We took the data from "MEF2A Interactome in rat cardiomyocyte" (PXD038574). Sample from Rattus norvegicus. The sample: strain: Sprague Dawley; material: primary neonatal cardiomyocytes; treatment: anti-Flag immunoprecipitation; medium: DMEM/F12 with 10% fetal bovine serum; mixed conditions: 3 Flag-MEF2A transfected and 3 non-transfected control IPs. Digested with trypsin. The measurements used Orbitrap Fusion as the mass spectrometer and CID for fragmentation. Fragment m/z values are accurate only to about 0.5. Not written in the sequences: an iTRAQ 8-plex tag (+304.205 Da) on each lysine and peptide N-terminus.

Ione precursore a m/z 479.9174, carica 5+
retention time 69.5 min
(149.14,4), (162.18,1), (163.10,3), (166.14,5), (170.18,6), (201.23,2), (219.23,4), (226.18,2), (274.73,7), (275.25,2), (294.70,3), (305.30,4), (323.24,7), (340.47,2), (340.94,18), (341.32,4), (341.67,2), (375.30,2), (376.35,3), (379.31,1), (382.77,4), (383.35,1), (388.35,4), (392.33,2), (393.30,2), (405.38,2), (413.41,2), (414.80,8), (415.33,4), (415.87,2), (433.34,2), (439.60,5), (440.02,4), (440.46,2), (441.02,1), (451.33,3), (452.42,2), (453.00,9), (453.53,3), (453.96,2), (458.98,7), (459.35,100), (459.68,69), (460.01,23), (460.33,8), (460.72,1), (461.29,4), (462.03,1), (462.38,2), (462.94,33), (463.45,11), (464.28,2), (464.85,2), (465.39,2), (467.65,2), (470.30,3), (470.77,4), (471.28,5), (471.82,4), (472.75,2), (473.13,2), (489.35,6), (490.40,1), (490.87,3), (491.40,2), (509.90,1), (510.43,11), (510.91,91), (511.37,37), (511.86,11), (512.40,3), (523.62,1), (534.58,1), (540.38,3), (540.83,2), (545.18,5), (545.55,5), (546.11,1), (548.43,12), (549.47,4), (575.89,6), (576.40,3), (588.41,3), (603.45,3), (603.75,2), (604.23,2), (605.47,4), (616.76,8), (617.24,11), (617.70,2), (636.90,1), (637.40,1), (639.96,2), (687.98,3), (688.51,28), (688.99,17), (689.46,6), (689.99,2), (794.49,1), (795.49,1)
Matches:
- ALVKPQAVKPK (0.99)
Mods: only the fixed ones
Chemical formula: C83[13C]28H195N27[15N]4O25
Bond coverage: 6 of 10
Neutral mass: 2394.551 Da
Order not shown by the fragments: P5-K9
Explained peaks:
- b1, 376.35
- y1, 451.33
- y7^3+, 459.35
- b2, 489.35
- b2 M+1, 490.40
- b4^2+, 510.91
- y2, 548.43
- y2 M+1, 549.47
- b3, 588.41
- b9^3+, 616.76
- y7^2+, 688.51